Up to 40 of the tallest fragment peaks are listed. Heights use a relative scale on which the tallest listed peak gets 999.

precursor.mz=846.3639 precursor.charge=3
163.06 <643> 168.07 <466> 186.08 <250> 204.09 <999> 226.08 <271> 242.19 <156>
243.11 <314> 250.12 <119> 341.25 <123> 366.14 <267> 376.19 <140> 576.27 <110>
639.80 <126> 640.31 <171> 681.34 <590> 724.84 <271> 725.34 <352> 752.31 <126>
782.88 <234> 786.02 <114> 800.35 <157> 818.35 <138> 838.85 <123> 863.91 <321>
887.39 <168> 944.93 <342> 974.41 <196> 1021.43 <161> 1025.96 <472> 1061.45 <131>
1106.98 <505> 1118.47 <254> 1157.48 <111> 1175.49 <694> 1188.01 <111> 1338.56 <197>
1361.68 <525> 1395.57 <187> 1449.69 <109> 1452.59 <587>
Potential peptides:
  YFAKPRNQGGY(ph)GGSSSSSSYGSGR (80%)
  Y(ph)FAKPRNQGGYGGSSSSSSYGSGR (10%)
Marked peaks (top candidate):
163.06 <643>(?) 168.07 <466>(?) 186.08 <250>(?) 204.09 <999>(?) 226.08 <271>(?) 242.19 <156>(?)
243.11 <314>(?) 250.12 <119>(?) 341.25 <123>(?) 366.14 <267>(?) 376.19 <140>(y(4)) 576.27 <110>(?)
639.80 <126>(?) 640.31 <171>(?) 681.34 <590>(?) 724.84 <271>(?) 725.34 <352>(?) 752.31 <126>(?)
782.88 <234>(?) 786.02 <114>(?) 800.35 <157>(y(8)) 818.35 <138>(?) 838.85 <123>(?) 863.91 <321>(?)
887.39 <168>(y(9)) 944.93 <342>(?) 974.41 <196>(y(10)) 1021.43 <161>(?) 1025.96 <472>(?) 1061.45 <131>(y(11))
1106.98 <505>(?) 1118.47 <254>(y(12)) 1157.48 <111>(y(13)-H2O) 1175.49 <694>(y(13)) 1188.01 <111>(?) 1338.56 <197>(?)
1361.68 <525>(?) 1395.57 <187>(?) 1449.69 <109>(?) 1452.59 <587>(?)

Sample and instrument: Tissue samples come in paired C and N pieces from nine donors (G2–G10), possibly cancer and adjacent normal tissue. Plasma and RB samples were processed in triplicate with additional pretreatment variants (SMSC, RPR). Protease used: trypsin. Fragmentation technique: HCD.